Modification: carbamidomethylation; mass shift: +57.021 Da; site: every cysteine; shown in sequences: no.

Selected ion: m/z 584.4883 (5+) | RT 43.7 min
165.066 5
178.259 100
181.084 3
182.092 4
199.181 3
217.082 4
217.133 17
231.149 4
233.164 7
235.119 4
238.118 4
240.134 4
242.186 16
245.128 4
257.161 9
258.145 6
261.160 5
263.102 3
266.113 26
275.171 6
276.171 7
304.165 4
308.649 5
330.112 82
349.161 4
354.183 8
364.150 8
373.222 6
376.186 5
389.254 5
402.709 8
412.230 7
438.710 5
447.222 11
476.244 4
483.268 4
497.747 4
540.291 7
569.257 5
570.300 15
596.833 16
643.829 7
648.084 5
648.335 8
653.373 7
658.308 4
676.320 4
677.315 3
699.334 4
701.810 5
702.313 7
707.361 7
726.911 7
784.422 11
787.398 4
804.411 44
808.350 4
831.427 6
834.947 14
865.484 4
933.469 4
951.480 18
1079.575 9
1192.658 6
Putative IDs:
- (pyro)-QAM(ox)PFKCM(ox)QLTDFILKFPHSAHQK (99%)
Modifications: cyclisation to pyroglutamate on the N-terminus, oxidation on M3 and oxidation on M8 | Error: -0.9 ppm | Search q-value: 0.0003 | From protein: Large ribosomal subunit protein eL14 (RPL14, P50914) | Taxon: Homo sapiens | Measured neutral mass: 2917.405 Da | Stretches of unproven order: Q1-M3, F5-L10, Q23-K24
Fragment ions:
ion	m/z
b2-H2O	165.066
internal TD	217.082
internal PF-CO	217.133
internal FI-CO	233.164
internal PH	235.119
internal LK	242.186
internal PF	245.128
y2-H2O	257.161
y2-NH3	258.145
internal FI	261.160
internal DF	263.102
b3-CH4SO	266.113
y2	275.171
internal FK	276.171
b3	330.112
y6 2+	354.183
internal TDF	364.150
internal PFK	373.222
internal DFI	376.186
internal LKF	389.254
y7 2+	402.709
y3	412.230
y8 2+	476.244
y4	483.268
y9 2+	540.291
y5	570.300
y10 2+	596.833
y11 2+	653.373
internal PHSAHQ	658.308
y6	707.361
y12 2+	726.911
y13 2+	784.422
y7	804.411
internal PFKCM(ox)Q	808.350
y20 3+	831.427
y14 2+	834.947
y8-H2O	933.469
y8	951.480
y9	1079.575
y10	1192.658

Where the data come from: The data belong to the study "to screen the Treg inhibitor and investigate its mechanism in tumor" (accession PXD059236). Sample source (organism): Homo sapiens. Protease for the digest: trypsin. Acquisition: HCD on Orbitrap Fusion Lumos.